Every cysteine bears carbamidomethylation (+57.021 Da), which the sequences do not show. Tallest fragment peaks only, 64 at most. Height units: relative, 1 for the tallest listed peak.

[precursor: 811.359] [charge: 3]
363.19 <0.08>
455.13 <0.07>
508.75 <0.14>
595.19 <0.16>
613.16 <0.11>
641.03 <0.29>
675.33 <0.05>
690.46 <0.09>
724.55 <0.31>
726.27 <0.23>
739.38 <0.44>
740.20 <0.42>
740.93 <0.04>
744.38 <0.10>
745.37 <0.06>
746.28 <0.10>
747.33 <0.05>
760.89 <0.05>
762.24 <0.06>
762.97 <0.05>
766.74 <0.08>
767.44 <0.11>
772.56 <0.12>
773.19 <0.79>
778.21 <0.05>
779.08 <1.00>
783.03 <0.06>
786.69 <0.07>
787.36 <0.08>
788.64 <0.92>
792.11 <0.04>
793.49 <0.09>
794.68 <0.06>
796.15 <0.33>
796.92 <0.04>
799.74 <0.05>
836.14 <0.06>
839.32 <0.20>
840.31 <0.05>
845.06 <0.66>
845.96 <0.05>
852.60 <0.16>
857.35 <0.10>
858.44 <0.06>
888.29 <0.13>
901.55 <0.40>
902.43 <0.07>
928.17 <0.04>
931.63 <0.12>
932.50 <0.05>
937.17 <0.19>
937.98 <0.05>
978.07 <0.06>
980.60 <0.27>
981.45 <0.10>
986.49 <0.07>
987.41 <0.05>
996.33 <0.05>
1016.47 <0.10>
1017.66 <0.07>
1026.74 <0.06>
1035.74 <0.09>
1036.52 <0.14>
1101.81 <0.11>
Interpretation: ETLESALLKS(+79.97)PS(+79.97)PDNNNVSEK (almost certain, 99%)
Modifications: phosphorylation on S10 and phosphorylation on S12
Molecular formula: C95H160N26O44P2
Calculated mass: 2431.0557 Da
Intensity explained: 66%
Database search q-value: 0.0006
Observed mass: 2431.055 Da
Marked peaks: 363.19: y3, 455.13: b4-18, 508.75: y9^2, 613.16: b6-18, 641.03: y11^2, 675.33: y12-98^2, 690.46: y6, 724.55: y12^2, 726.27: b7-18, 739.38: y13-98^2, 744.38: b7, 745.37: b7+i, 779.08: p-98^3, 787.36: y7-17, 788.64: y13^2, 796.15: y14-98^2, 839.32: b8-18, 840.31: b8-18+i, 845.06: y14^2, 852.60: y15-98^2, 857.35: b8, 858.44: b8+i, 901.55: y15^2, 931.63: y17-98^2, 937.17: y16^2 or b17-98^2, 980.60: y17^2, 1016.47: y9, 1017.66: y9+i, 1035.74: b18^2, 1101.81: y19^2

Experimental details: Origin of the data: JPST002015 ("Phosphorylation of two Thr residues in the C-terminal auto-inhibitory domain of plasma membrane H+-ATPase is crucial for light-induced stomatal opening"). The origin of the sample is Arabidopsis thaliana. The study asks how blue light activates the plasma membrane H+-ATPase in Arabidopsis guard cells. Guard cell protoplasts pre-illuminated with red light were given a blue light pulse and sampled before and at timepoints after the pulse for phosphoproteome analysis. Site-directed mutants of AHA1 phosphosites were used to test function. Recorded for this sample: material: guard cell protoplasts; extract: phosphopeptides (HAMMOC enrichment). Cleaved with trypsin. Analysis was carried out on LTQ Orbitrap. Fragment m/z values are accurate only to about 0.5.